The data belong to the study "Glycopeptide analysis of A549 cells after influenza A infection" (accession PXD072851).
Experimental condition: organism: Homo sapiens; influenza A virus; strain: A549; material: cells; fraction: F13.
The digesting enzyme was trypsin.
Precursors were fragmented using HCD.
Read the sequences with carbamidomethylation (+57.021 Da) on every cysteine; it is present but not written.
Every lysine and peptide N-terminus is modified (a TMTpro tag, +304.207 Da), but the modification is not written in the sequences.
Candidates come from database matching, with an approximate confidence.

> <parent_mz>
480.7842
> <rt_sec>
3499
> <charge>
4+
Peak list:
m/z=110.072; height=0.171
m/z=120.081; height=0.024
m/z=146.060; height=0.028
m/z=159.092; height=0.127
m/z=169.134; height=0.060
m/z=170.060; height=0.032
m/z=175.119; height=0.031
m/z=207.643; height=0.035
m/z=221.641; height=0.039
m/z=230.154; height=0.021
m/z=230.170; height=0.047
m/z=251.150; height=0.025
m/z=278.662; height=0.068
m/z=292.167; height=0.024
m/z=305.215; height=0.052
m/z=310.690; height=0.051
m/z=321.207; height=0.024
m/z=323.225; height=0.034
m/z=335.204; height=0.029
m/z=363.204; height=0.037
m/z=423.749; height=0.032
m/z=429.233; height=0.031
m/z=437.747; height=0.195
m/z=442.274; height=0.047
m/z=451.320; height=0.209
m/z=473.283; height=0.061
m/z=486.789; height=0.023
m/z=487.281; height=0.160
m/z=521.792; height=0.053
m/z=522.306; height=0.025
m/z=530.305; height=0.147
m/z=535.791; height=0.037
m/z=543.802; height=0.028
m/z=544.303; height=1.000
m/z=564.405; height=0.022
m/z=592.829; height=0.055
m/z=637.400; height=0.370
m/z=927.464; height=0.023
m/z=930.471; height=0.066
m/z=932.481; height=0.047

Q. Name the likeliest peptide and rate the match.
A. HRFEVNPVWK (99%)

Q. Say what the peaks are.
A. 544.303 -> b6^2+, 637.400 -> y2, 451.320 -> y1, 437.747 -> b4^2+, 110.072 -> imm. H, 487.281 -> b5^2+, 159.092 -> imm. W, 592.829 -> b7^2+, 305.215 -> tag ion, 310.690 -> y2-17^2+, 442.274 -> b1, 221.641 -> b1^2+, 363.204 -> b6^3+, 535.791 -> b6-17^2+, 429.233 -> b4-17^2+, 292.167 -> b4^3+, 120.081 -> imm. F

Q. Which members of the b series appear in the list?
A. b1, b4, b5, b6 and b7.

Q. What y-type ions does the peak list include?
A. y1 and y2.

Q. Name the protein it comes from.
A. CTP synthase 1 (CTPS1, P17812, Homo sapiens), residues 480 to 489.

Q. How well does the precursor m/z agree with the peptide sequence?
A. Compared with the calculated m/z (480.7829), the error amounts to +2.6 ppm.